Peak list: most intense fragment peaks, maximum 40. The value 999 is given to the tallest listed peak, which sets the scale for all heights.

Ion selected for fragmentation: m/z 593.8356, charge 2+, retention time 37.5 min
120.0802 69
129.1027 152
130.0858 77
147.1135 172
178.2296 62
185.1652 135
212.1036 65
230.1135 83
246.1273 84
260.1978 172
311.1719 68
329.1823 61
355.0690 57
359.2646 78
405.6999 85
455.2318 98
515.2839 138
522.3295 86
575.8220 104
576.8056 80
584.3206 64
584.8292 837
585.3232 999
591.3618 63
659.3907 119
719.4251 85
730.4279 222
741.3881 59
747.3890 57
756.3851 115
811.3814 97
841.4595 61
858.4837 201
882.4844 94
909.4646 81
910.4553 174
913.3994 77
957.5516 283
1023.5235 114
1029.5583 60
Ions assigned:
* 585.3232 = parent-NH3 2+
* 584.8292 = parent-H2O 2+
* 957.5516 = y8
* 730.4279 = y6
* 858.4837 = y7
* 260.1978 = y2
* 147.1135 = y1
* 129.1027 = y1-H2O
* 659.3907 = y5
* 1023.5235 = b9-NH3
* 455.2318 = b8-H2O 2+
* 811.3814 = b7-NH3
* 522.3295 = y4
* 405.6999 = b7-H2O 2+
* 230.1135 = b2
* 909.4646 = b8-H2O
* 359.2646 = y3
* 130.0858 = y1-NH3
* 311.1719 = b3-H2O
* 212.1036 = b2-H2O
* 841.4595 = y7-NH3
* 329.1823 = b3
Rank 1: QTVQAHYVLK, 99%
Molecular formula: C54H87N15O15; Mass error: +5.1 ppm; Share of listed intensity explained: 73%; Protein match: Alpha-2-macroglobulin (A2M, Q7SIH1); Protein positions: 474-483; Organism: Bos taurus; Precursor neutral mass: 1185.657 Da; Termini: one end was not made by the enzyme; Residues the ladder does not order: Q1-T2

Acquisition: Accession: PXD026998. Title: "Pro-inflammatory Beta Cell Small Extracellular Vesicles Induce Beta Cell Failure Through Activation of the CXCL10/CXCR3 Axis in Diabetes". Derived from Mus musculus. Conditions of this sample: strain: MIN6; material: small extracellular vesicles from beta cells; treatment: pro-inflammatory cytokines. Peptides were generated by digestion with trypsin. Fragmentation by HCD; spectra measured on Orbitrap Fusion Lumos.